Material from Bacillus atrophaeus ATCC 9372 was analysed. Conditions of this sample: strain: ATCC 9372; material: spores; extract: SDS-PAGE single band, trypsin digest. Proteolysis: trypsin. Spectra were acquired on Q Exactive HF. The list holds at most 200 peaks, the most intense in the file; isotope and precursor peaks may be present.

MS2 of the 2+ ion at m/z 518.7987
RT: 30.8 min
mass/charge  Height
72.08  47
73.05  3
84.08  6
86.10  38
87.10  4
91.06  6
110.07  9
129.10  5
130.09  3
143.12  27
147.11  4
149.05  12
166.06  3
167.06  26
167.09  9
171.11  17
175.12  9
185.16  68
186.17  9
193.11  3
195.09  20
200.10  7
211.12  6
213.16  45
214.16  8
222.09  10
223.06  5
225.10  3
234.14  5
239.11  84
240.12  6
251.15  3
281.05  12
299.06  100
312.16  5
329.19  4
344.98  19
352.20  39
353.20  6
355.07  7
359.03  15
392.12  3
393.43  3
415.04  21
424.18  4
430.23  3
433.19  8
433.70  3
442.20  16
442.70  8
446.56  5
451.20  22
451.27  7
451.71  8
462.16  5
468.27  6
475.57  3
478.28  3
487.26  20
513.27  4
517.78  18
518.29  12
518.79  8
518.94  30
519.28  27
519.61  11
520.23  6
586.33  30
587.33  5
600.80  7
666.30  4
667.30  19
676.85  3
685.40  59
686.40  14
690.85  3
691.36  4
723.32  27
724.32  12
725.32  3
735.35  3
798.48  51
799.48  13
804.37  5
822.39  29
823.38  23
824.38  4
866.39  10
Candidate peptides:
  THIVVGTPGR (confidence 99%)
PTMs: none; Chemical formula: C45H77N15O13; Mass error: +0.3 ppm; Bond coverage: 8 of 9; Protein: ATP-dependent RNA helicase DbpA (dbpA, A0ABN3ZFV8); Observed mass: 1035.583 Da; Order taken from the database: P8-G9
Peak identities: {"72.08": "imm. V", "86.10": "imm. L/I", "87.10": "imm. L/I+i", "110.07": "imm. H", "175.12": "y1", "211.12": "a2", "239.11": "b2", "240.12": "b2+i", "312.16": "y3-NH3", "329.19": "y3", "352.20": "b3", "353.20": "b3+i", "430.23": "y4", "451.27": "b4", "468.27": "y9^2", "487.26": "y5", "586.33": "y6", "587.33": "y6+i", "685.40": "y7", "686.40": "y7+i", "798.48": "y8", "799.48": "y8+i"}